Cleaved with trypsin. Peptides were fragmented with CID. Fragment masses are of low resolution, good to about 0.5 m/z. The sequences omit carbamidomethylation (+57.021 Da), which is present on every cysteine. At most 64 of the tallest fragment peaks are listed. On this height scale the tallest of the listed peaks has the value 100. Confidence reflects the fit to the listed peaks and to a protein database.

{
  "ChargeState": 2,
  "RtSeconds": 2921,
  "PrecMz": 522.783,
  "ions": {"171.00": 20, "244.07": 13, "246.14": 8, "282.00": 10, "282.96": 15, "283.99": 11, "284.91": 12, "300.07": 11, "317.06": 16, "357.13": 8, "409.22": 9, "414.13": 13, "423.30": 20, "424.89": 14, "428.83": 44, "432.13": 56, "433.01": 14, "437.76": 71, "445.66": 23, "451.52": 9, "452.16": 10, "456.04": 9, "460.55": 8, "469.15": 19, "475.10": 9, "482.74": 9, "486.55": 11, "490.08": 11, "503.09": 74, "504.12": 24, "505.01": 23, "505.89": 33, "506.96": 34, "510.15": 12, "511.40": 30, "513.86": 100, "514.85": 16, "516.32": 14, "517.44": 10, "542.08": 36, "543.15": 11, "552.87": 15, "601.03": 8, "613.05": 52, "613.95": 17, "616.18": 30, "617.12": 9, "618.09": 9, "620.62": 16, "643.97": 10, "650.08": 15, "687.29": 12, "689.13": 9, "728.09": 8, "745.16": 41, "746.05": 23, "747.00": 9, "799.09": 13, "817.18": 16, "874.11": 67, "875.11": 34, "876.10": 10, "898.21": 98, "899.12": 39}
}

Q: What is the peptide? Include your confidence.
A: GIEELADAVK (prob. 99%)

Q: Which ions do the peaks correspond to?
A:
171.00  b2
246.14  y2
282.00  b3-H2O
300.07  b3 or y3-NH3
317.06  y3
428.83  b4
432.13  y4
433.01  y4 isotope
437.76  y8^2
503.09  y5
504.12  y5 isotope
513.86  parent-H2O^2
542.08  b5
543.15  b5 isotope
613.05  b6
613.95  b6 isotope
616.18  y6
617.12  y6 isotope
745.16  y7
746.05  y7 isotope
799.09  b8
874.11  y8
875.11  y8 isotope
898.21  b9
899.12  b9 isotope

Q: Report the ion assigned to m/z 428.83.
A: The ion b4 accounts for m/z 428.83: the first 4 residues (GIEE), charge 1+.

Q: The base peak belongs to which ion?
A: The peak at m/z 513.86 belongs to parent-H2O^2, i.e. the whole peptide after loss of water.